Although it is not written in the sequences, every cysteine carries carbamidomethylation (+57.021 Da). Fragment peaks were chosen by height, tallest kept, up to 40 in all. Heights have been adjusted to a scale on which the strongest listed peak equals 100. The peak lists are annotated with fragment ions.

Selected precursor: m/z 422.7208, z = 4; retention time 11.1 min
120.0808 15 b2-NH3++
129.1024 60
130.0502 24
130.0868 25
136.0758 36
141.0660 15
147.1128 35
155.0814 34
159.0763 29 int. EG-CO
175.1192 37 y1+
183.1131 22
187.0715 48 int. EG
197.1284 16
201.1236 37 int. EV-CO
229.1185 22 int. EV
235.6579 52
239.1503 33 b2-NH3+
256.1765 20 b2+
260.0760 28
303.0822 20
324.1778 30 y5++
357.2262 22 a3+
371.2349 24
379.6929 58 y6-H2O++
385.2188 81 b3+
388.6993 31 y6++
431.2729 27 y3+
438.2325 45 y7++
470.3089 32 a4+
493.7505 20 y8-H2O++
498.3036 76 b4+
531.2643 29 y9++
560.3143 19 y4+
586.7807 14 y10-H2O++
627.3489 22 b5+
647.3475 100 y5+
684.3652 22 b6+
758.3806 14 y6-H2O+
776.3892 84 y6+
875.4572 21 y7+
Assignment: VRELEGEVESEQKR 99%
Modifications: none
Chemical formula: C69H118N22O27
Calculated mass: 1686.8537 Da
Bonds covered: 11 of 13
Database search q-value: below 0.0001
Measured neutral mass: 1686.854 Da
Order not fixed by the main ion series: V1-R2, Q12-K13

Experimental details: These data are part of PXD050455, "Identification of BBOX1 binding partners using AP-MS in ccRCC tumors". The sample was prepared from Homo sapiens. The sample: material: cell-derived xenograft tumor; extract: HA-agarose immunoprecipitate, tryptic digest. The enzyme used for digestion was trypsin. Acquisition details: instrument Q Exactive HF, fragmentation HCD.